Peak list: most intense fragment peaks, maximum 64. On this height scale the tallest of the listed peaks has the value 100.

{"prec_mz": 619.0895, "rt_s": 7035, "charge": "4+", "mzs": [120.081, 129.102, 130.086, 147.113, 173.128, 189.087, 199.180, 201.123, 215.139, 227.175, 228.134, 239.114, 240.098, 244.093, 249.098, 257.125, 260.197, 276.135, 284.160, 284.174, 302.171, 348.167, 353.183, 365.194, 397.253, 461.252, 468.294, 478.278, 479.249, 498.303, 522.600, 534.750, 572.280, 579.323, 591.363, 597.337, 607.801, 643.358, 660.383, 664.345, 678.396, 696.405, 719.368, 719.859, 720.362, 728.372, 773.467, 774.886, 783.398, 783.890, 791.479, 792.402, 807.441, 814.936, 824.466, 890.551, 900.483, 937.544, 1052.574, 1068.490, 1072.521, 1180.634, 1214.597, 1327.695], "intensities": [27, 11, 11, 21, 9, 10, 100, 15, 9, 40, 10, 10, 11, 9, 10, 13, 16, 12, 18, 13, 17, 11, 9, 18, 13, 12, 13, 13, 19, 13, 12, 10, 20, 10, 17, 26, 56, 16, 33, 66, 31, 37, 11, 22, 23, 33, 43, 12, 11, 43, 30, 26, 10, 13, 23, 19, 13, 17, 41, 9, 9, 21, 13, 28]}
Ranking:
1) QHVLLSLVQQLAADMGRDTHLK (0.99)
Molecular formula: C107H181N33O32S
Calculated monoisotopic mass: 2472.3271 Da
Share of listed intensity explained: 66%
Backbone bonds with an ion: 16 of 21
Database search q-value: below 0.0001
Species: Trichoplusia ni
Precursor neutral mass: 2472.329 Da
Fragment ions: {"147.113": "y1", "260.197": "y2", "397.253": "y3", "498.303": "y4", "479.249": "y8(2+)", "1072.521": "y9", "572.280": "y10(2+)", "1214.597": "y11", "607.801": "y11(2+)", "664.345": "y12(2+)", "728.372": "y13(2+)", "792.402": "y14(2+)", "365.194": "b3", "478.278": "b4", "591.363": "b5", "678.396": "b6", "791.479": "b7", "890.551": "b8", "129.102": "y1-H2O", "130.086": "y1-NH3", "719.368": "y13-H2O(2+)", "719.859": "y13-NH3(2+)", "783.398": "y14-H2O(2+)", "783.890": "y14-NH3(2+)", "249.098": "b2-NH3", "348.167": "b3-NH3", "461.252": "b4-NH3", "660.383": "b6-H2O", "773.467": "b7-H2O", "173.128": "internal LS-CO", "199.180": "internal LL-CO", "201.123": "internal LS", "227.175": "internal LL", "228.134": "internal VQ", "239.114": "internal TH", "257.125": "internal QQ", "720.362": "y13-NH3(2+) 13C"}

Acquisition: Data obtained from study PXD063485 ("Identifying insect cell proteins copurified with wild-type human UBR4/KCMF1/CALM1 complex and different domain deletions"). The sample was taken from Trichoplusia ni. Conditions of this sample: strain: High Five cells; material: purified recombinant human UBR4/KCMF1/CALM1 complex with copurified insect proteins; extract: HisTrap affinity and size-exclusion purification. The proteins had been digested by trypsin. Fragmentation by HCD; spectra measured on Orbitrap Exploris 480.